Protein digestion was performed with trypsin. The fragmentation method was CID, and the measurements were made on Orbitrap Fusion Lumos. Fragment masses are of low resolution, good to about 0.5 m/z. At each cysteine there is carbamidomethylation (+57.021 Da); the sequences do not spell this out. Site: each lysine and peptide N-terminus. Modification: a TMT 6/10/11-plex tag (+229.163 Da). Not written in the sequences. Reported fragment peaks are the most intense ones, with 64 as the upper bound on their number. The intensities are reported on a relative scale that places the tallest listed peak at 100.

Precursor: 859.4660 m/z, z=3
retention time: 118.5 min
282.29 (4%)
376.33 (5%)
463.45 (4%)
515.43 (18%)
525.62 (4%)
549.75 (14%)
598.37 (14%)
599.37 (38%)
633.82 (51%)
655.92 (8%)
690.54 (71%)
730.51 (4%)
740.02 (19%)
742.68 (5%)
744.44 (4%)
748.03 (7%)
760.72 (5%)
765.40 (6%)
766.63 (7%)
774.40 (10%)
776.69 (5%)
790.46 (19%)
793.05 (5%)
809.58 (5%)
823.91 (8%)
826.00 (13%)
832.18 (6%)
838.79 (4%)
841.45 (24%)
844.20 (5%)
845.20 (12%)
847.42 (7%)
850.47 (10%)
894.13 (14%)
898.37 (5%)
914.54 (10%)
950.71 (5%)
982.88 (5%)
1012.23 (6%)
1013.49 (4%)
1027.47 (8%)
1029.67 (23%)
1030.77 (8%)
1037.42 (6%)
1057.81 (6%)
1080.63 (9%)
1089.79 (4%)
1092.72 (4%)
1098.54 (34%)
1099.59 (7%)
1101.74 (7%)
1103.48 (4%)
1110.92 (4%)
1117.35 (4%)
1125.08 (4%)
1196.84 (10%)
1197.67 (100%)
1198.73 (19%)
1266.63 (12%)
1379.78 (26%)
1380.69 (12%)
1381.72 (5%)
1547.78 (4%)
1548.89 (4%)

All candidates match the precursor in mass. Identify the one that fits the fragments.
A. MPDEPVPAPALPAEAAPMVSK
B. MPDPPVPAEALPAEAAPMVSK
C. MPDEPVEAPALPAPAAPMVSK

Best fit: C

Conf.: confident
Fragment assignments:
ion	m/z
y1	376.33
y2	463.45
y5	790.46
y8	1029.67
y8(2+)	515.43
y10	1197.67
y10(2+)	599.37
y11(2+)	655.92
y13(2+)	740.02
b6	898.37
b7	1027.47
b8	1098.54
b8(2+)	549.75
b9(2+)	598.37
b10	1266.63
b10(2+)	633.82
b11	1379.78
b11(2+)	690.54
b13	1547.78
b13(2+)	774.40
b16(2+)	894.13
y7-H2O	914.54
b8-H2O	1080.63
b13-H2O(2+)	765.40
y8 iso1	1030.77
y10 iso1	1198.73
b11 iso1	1380.69
b13 iso1	1548.89